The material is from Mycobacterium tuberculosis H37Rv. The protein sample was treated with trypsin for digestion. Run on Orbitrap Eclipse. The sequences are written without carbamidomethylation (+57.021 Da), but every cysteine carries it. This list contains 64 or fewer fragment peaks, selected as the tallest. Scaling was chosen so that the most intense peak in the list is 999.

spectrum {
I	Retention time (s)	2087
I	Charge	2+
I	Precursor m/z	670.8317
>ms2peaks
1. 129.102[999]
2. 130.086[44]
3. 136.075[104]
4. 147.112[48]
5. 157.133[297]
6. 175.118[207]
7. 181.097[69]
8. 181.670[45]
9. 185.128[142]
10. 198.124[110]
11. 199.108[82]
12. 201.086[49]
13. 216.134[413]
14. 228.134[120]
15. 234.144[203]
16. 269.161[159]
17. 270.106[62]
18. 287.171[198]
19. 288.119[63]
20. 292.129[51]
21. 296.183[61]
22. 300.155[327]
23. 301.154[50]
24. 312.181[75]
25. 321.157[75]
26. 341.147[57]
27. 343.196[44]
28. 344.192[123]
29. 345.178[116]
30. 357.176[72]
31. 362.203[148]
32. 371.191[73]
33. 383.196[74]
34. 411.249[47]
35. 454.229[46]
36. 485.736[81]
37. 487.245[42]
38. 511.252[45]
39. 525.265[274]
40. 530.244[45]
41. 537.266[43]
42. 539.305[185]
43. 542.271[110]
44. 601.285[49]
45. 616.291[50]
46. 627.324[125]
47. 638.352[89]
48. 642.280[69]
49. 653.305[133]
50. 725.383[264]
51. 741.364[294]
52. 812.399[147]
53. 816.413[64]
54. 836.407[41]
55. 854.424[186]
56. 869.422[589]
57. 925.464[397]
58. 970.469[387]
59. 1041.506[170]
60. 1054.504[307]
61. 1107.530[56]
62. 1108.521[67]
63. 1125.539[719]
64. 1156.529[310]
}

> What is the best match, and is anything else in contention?
ALDATGASDQVHR
Match probability: 99%

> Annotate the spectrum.
157.133 = a2 | 175.118 = y1 | 185.128 = b2 | 270.106 = internal DAT-H2O | 288.119 = internal DAT | 300.155 = b3 | 312.181 = y2 | 343.196 = a4 | 371.191 = b4 | 411.249 = y3 | 454.229 = b5-H2O | 485.736 = y9^2 | 511.252 = b6-H2O | 539.305 = y4 | 741.364 = y6 | 812.399 = y7 | 869.422 = y8 | 970.469 = y9 | 1041.506 = y10 | 1156.529 = y11
Probably co-isolated: SKAEAESLYQSK [z=2] - 147.112 = y1 | 216.134 = b2 | 234.144 = y2 | 287.171 = b3 | 362.203 = y3 | 525.265 = y4 | 616.291 = b6 | 638.352 = y5 | 725.383 = y6 | 816.413 = b8 | 854.424 = y7 | 925.464 = y8 | 1054.504 = y9 | 1107.530 = b10 | 1125.539 = y10